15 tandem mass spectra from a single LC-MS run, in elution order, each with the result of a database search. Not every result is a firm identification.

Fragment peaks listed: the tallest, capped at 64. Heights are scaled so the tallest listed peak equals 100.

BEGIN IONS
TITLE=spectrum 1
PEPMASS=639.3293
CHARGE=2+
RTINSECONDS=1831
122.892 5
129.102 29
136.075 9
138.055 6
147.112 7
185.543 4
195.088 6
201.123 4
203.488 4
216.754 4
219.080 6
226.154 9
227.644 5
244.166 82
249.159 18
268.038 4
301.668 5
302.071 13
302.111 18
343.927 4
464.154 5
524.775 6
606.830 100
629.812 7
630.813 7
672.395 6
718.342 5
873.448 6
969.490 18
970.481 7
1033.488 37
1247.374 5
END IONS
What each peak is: 147.112 [y1+], 244.166 [y2+], 1033.488 [b9+], 129.102 [y1-H2O+], 226.154 [y2-H2O+], 969.490 [b9-CH4SO+], 606.830 [p-CH4SO++]
Putative IDs:
#1 GRVM(+15.99)VIC(+57.02)SNPK with an M+1 precursor, probability 0.90

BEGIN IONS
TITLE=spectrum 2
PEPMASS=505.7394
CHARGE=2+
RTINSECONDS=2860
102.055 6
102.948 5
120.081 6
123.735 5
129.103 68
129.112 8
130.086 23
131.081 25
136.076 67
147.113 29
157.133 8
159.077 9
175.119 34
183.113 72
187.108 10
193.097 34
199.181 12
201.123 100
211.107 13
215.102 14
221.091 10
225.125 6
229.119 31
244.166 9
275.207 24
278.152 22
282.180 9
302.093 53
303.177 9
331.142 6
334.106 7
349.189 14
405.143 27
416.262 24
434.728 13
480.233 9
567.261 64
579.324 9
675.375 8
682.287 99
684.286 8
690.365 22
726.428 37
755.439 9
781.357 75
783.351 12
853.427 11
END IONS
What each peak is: 147.113 [y1+], 278.152 [y2+], 349.189 [y3+], 480.233 [y4+], 567.261 [y5+], 682.287 [y6+], 781.357 [y7+], 229.119 [b2+], 129.103 [y1-H2O+], 130.086 [y1-NH3+], 211.107 [b2-H2O+], 102.055 [a1+], 201.123 [a2+], 187.108 [VD-CO internal], 215.102 [VD internal], 334.106 [DSM internal], 405.143 [DSMA internal]
Putative IDs:
#1 EVVDSMAMK with an M+1 precursor, probability 0.99

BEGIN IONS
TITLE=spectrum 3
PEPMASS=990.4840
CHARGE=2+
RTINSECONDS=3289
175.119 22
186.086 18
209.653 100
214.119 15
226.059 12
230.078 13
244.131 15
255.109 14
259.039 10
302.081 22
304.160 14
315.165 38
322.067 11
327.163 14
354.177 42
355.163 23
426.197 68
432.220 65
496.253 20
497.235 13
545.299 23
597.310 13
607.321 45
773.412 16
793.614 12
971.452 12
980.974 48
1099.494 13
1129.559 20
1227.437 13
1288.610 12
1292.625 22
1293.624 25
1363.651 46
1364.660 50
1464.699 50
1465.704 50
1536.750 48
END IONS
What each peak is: 175.119 [y1+], 304.160 [y2+], 432.220 [y3+], 545.299 [y4+], 773.412 [y6+], 1129.559 [y9+], 1292.625 [y10+], 1363.651 [y11+], 1464.699 [y12+], 186.086 [b2+], 255.109 [b3-H2O+], 354.177 [b4-H2O+], 355.163 [b4-NH3+], 426.197 [b5-NH3+], 496.253 [b6-H2O+], 497.235 [b6-NH3+], 980.974 [p-NH3++], 315.165 [GSVA internal], 1293.624 [y10+ 13C], 1364.660 [y11+ 13C], 1465.704 [y12+ 13C]
Putative IDs:
#1 QGSVAATAYNNQEVIQER with an M+2 precursor, probability 0.99

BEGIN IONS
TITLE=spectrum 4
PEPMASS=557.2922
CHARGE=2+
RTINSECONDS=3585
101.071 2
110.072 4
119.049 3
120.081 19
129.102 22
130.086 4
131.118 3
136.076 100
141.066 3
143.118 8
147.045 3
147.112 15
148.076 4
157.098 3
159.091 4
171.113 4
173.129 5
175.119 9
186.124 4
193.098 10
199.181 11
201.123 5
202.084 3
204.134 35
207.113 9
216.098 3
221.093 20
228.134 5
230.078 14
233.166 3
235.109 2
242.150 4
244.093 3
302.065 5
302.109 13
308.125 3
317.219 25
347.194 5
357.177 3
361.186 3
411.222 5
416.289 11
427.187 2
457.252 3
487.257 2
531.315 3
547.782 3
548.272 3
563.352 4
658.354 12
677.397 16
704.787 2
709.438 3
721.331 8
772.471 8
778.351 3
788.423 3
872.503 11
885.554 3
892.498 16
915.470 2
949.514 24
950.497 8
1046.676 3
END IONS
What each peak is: 147.112 [y1+], 204.134 [y2+], 317.219 [y3+], 416.289 [y4+], 563.352 [y5+], 677.397 [y6+], 892.498 [y8+], 949.514 [y9+], 221.093 [b2+], 308.125 [b3+], 129.102 [y1-H2O+], 130.086 [y1-NH3+], 186.124 [y2-H2O+], 788.423 [y7-NH3+], 778.351 [b7-H2O+], 193.098 [a2+], 547.782 [p-H2O++], 548.272 [p-NH3++], 143.118 [LG-CO internal], 171.113 [LG internal], 216.098 [SQ internal], 361.186 [NFV internal], 101.071 [imm(Q)], 120.081 [imm(F)], 136.076 [imm(Y)]
Putative IDs:
#1 YGSQNFVLGK with an M+1 precursor, probability 0.99

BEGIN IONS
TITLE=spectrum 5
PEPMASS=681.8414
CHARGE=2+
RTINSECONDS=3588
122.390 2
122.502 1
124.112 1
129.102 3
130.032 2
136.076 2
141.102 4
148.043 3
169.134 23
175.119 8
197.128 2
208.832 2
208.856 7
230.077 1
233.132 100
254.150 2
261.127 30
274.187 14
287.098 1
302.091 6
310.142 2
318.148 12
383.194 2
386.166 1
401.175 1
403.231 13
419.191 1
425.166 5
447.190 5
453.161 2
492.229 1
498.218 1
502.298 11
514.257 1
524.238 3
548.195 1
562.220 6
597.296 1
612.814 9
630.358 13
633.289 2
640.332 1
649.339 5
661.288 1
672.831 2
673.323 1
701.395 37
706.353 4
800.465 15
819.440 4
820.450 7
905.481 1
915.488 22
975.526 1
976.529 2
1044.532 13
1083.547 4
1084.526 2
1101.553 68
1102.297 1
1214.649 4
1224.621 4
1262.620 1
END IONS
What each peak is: 175.119 [y1+], 274.187 [y2+], 403.231 [y3+], 502.298 [y4+], 630.358 [y5+], 701.395 [y6+], 800.465 [y7+], 915.488 [y8+], 1044.532 [y9+], 1101.553 [y10+], 1214.649 [y11+], 261.127 [b2+], 318.148 [b3+], 447.190 [b4+], 562.220 [b5+], 661.288 [b6+], 514.257 [y9-NH3++], 1083.547 [y10-H2O+], 1084.526 [y10-NH3+], 197.128 [b2-CH4SO+], 254.150 [b3-CH4SO+], 383.194 [b4-CH4SO+], 498.218 [b5-CH4SO+], 233.132 [a2+], 633.289 [a6+], 649.339 [p-CH4SO++], 672.831 [p-NH3++]
Putative IDs:
#1 M(+15.99)IGEDVAQVEVR with an M+1 precursor, probability 0.99

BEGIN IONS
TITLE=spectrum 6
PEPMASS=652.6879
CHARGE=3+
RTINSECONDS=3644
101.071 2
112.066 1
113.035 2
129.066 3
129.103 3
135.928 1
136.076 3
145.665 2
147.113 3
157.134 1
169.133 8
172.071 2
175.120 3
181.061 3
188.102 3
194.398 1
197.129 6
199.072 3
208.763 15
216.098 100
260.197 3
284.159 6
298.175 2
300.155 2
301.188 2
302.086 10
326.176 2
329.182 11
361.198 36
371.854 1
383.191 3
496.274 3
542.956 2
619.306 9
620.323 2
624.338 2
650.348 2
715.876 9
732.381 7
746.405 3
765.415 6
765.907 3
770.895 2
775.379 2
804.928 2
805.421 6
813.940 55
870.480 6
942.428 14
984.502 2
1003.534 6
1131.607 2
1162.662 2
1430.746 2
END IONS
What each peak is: 147.113 [y1+], 260.197 [y2+], 746.405 [y6+], 1003.534 [y8+], 1131.607 [y9+], 1430.746 [y12+], 715.876 [y12++], 765.415 [y13++], 813.940 [y14++], 870.480 [y15++], 216.098 [b2+], 329.182 [b3+], 129.103 [y1-H2O+], 804.928 [y14-H2O++], 805.421 [y14-NH3++], 199.072 [b2-NH3+], 188.102 [a2+], 301.188 [a3+], 169.133 [PV-CO internal], 197.129 [PV internal], 300.155 [GEL internal], 383.191 [PVGE internal], 496.274 [PVGEL internal], 624.338 [PVGELQ internal], 101.071 [imm(Q)]
Putative IDs:
#1 TNIPVGELQEKEQTQLK with an M+1 precursor, probability 0.99

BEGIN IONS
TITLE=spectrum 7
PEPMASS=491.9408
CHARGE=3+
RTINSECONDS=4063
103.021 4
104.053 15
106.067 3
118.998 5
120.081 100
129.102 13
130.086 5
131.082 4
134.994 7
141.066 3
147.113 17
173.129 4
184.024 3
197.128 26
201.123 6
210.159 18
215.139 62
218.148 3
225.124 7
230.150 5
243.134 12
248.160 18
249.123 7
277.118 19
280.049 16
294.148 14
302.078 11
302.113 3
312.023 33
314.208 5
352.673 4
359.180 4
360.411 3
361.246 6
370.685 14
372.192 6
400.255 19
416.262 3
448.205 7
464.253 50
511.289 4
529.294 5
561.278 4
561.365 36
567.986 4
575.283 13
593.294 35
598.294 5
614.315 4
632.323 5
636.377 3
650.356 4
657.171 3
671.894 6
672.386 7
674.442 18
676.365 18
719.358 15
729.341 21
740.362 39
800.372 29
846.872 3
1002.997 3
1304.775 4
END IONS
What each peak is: 147.113 [y1+], 248.160 [y2+], 361.246 [y3+], 561.365 [y5+], 674.442 [y6+], 636.377 [y12++], 671.894 [y13++], 359.180 [b3+], 614.315 [b6+], 729.341 [b7+], 800.372 [b8+], 129.102 [y1-H2O+], 130.086 [y1-NH3+], 230.150 [y2-H2O+], 314.208 [ISI internal], 104.053 [imm(M)]
Putative IDs:
#1 MARPTGN(+0.98)AISIITK, probability 0.99

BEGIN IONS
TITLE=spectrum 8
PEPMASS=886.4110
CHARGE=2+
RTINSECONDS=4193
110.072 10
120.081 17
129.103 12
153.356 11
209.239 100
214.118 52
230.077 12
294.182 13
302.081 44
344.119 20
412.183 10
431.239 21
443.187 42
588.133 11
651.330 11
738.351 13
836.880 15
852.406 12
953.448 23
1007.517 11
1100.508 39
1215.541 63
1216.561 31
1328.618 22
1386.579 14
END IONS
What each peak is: 294.182 [y2+], 431.239 [y3+], 651.330 [y5+], 738.351 [y6+], 852.406 [y7+], 953.448 [y8+], 1100.508 [y9+], 1215.541 [y10+], 1328.618 [y11+], 214.118 [b2+], 443.187 [b4+], 129.103 [y1-H2O+], 230.077 [ND internal], 344.119 [NND internal], 110.072 [imm(H)], 120.081 [imm(F)]
Putative IDs:
#1 VNNDLDFTNSGYHFK with an M+1 precursor, probability 0.99

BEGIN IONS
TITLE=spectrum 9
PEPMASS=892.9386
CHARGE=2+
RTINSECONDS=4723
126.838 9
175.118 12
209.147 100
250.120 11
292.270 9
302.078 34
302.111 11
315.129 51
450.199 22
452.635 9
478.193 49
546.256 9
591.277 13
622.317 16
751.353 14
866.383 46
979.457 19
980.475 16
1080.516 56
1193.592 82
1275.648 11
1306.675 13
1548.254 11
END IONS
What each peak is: 175.118 [y1+], 622.317 [y6+], 751.353 [y7+], 866.383 [y8+], 979.457 [y9+], 1080.516 [y10+], 1193.592 [y11+], 1306.675 [y12+], 315.129 [b3+], 478.193 [b4+], 591.277 [b5+], 450.199 [a4+]
Putative IDs:
#1 AENYILTIDEGTTSTR with an M+1 precursor, probability 0.99

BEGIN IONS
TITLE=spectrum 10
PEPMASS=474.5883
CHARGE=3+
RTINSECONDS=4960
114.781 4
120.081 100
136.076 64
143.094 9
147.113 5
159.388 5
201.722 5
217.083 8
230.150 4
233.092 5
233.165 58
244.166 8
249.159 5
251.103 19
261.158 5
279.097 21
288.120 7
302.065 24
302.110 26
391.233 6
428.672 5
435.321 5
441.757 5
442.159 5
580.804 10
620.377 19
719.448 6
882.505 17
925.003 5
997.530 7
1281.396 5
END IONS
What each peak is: 147.113 [y1+], 244.166 [y2+], 391.233 [y3+], 620.377 [y5+], 719.448 [y6+], 882.505 [y7+], 441.757 [y7++], 997.530 [y8+], 580.804 [y9++], 261.158 [b2+], 233.165 [a2+], 230.150 [TK internal], 251.103 [YD-CO internal], 279.097 [YD internal], 442.159 [YDY internal], 120.081 [imm(F)], 136.076 [imm(Y)]
Putative IDs:
#1 FIYDYVTKFPK with an M+1 precursor, probability 0.99

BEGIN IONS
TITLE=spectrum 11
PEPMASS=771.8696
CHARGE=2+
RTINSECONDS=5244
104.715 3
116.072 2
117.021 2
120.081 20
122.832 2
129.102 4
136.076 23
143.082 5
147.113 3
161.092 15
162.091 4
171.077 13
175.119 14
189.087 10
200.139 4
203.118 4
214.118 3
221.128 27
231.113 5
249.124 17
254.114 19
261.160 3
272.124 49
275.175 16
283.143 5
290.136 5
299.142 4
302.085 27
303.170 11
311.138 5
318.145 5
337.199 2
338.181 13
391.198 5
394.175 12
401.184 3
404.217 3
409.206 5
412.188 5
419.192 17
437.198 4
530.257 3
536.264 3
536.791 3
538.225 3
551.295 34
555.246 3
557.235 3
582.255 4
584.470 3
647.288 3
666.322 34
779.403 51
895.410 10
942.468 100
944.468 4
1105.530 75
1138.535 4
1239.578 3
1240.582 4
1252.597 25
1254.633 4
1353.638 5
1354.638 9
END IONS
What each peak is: 175.119 [y1+], 338.181 [y2+], 551.295 [y4+], 666.322 [y5+], 779.403 [y6+], 942.468 [y7+], 1105.530 [y8+], 1252.597 [y9+], 1353.638 [y10+], 189.087 [b2+], 290.136 [b3+], 437.198 [b4+], 171.077 [b2-H2O+], 272.124 [b3-H2O+], 419.192 [b4-H2O+], 582.255 [b5-H2O+], 161.092 [a2+], 409.206 [a4+], 214.118 [NV internal], 221.128 [TF-CO internal], 231.113 [TF-H2O internal], 249.124 [TF internal], 283.143 [FY-CO internal], 311.138 [FY internal], 394.175 [TFY-H2O internal], 412.188 [TFY internal], 555.246 [YYLD internal], 120.081 [imm(F)], 136.076 [imm(Y)], 1354.638 [y10+ 13C]
Putative IDs:
#1 TSTFYYLDNVYR with an M+1 precursor, probability 0.99

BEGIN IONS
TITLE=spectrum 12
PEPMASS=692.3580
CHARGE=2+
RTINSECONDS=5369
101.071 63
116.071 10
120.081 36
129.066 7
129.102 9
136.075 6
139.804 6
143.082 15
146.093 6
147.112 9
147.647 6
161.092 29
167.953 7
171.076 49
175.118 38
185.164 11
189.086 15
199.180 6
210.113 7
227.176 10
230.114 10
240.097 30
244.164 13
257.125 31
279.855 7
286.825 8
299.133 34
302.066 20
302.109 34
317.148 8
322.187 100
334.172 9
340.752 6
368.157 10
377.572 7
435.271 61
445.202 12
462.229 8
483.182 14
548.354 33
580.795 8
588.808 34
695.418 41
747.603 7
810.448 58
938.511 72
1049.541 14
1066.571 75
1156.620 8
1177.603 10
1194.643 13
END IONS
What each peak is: 175.118 [y1+], 322.187 [y2+], 435.271 [y3+], 548.354 [y4+], 695.418 [y5+], 810.448 [y6+], 938.511 [y7+], 1066.571 [y8+], 189.086 [b2+], 317.148 [b3+], 445.202 [b4+], 1049.541 [y8-NH3+], 1177.603 [y9-NH3+], 588.808 [y9-H2O++], 171.076 [b2-H2O+], 299.133 [b3-H2O+], 161.092 [a2+], 199.180 [LI-CO internal], 227.176 [LI internal], 230.114 [TQ internal], 257.125 [QQ internal], 101.071 [imm(Q)], 120.081 [imm(F)]
Putative IDs:
#1 STQQQDFLIFR with an M+1 precursor, probability 0.99

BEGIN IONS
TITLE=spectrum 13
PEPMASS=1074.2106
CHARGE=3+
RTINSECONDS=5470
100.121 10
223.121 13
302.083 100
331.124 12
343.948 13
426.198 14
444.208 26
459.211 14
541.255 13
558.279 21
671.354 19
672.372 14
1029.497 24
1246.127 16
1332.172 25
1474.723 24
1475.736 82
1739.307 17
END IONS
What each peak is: 1474.723 [y13+], 1246.127 [y22++], 1332.172 [y24++], 331.124 [b4+], 444.208 [b5+], 558.279 [y10-NH3++], 426.198 [b5-H2O+], 1475.736 [y13+ 13C]
Putative IDs:
#1 SDAGLIGDPTETALIQYNLDKSNNVSQVEK with an M+1 precursor, probability 0.60

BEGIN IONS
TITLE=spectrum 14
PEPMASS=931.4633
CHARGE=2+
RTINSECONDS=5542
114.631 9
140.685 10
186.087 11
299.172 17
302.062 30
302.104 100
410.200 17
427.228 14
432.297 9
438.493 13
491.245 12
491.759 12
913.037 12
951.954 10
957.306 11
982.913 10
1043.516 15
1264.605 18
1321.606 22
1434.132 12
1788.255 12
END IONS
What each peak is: 1264.605 [y10+], 1321.606 [y11+], 186.087 [b2+], 299.172 [b3+], 427.228 [b5+], 410.200 [b5-NH3+]
Putative IDs:
#1 NALGAIGPLDEEYLEEK with an M+1 precursor, probability 0.90

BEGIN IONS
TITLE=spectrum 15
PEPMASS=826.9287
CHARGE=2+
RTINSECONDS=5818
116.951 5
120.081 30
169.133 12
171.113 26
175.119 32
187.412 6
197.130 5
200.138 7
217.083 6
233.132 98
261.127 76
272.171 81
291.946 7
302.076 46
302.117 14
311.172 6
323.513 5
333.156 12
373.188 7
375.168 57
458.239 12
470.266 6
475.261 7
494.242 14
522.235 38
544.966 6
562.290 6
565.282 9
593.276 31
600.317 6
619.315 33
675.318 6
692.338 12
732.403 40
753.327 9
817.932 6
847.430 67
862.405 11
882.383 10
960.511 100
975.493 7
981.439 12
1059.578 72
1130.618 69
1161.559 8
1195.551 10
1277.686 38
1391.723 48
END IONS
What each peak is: 175.119 [y1+], 475.261 [y4+], 562.290 [y5+], 619.315 [y6+], 732.403 [y7+], 847.430 [y8+], 960.511 [y9+], 1059.578 [y10+], 1130.618 [y11+], 1277.686 [y12+], 1391.723 [y13+], 261.127 [b2+], 375.168 [b3+], 522.235 [b4+], 593.276 [b5+], 692.338 [b6+], 458.239 [y4-NH3+], 197.130 [b2-CH4SO+], 311.172 [b3-CH4SO+], 675.318 [b6-NH3+], 233.132 [a2+], 494.242 [a4+], 565.282 [a5+], 171.113 [AV internal], 333.156 [NFA internal], 120.081 [imm(F)]
Putative IDs:
#1 M(+15.99)INFAVIDLGSNSVR with an M+1 precursor, probability 0.99

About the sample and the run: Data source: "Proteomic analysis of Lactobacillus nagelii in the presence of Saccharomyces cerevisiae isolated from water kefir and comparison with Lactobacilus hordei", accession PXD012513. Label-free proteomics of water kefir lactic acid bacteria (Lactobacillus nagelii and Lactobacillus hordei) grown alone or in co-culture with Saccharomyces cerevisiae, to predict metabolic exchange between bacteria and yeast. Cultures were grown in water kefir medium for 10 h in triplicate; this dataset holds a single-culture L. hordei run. Protease used: trypsin. The instrument in this experiment was Q Exactive HF; ions were fragmented by HCD.